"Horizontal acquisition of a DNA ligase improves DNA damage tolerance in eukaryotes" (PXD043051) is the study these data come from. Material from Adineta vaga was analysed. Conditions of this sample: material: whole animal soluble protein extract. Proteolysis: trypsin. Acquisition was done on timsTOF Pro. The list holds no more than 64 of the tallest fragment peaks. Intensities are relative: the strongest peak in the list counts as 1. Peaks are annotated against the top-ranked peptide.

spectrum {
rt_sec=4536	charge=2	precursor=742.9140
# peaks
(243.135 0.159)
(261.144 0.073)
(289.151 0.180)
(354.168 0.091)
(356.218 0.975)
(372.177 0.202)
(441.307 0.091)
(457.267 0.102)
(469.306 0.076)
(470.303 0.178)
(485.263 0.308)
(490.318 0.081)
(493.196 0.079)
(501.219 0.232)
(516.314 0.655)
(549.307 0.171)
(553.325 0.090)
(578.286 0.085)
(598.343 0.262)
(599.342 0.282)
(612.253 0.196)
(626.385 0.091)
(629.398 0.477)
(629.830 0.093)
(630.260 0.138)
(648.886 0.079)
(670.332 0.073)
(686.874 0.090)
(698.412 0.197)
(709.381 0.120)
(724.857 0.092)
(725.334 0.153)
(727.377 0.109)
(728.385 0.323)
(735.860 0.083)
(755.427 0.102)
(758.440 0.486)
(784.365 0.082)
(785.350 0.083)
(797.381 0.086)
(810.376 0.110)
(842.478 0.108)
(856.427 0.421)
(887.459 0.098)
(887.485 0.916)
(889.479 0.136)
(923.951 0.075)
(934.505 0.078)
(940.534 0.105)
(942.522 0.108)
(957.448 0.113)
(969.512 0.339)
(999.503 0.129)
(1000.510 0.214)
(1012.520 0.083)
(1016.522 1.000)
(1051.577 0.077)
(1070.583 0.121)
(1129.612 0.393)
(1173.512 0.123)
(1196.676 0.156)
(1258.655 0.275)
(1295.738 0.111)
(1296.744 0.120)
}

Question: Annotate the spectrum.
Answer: 243.135 int(LE); 289.151 y(3); 354.168 int(ELE-H2O); 356.218 b(3); 372.177 int(ELE); 441.307 a(4); 469.306 b(4); 485.263 int(LELE); 501.219 int(ELEE); 516.314 y(5); 549.307 b(9)^2; 598.343 b(5); 629.398 y(6); 629.830 y(11)^2; 709.381 b(6)-H2O; 727.377 b(6); 758.440 y(7); 856.427 b(7); 887.485 y(8); 969.512 b(8); 999.503 y(9)-NH3; 1016.522 y(9); 1129.612 y(10); 1196.676 b(10); 1258.655 y(11); 1295.738 b(11); 1296.744 b(11) isotope

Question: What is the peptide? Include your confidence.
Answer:
#1 ILELEEELKVVGN (0.99)

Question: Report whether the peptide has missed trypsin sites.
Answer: 1, C-terminal to K9.

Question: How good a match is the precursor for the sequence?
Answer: The deviation from the calculated m/z of 742.9140 is 0.0 ppm.

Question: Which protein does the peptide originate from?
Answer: Tropomyosin (XAT740_LOCUS11219, A0A814E327, Adineta ricciae), residues 301 to 313; the same sequence is also encoded elsewhere (other genes: 7).

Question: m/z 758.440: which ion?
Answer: Identity of m/z 758.440: y(7) - the last 7 residues (ELKVVGN), charge 1+.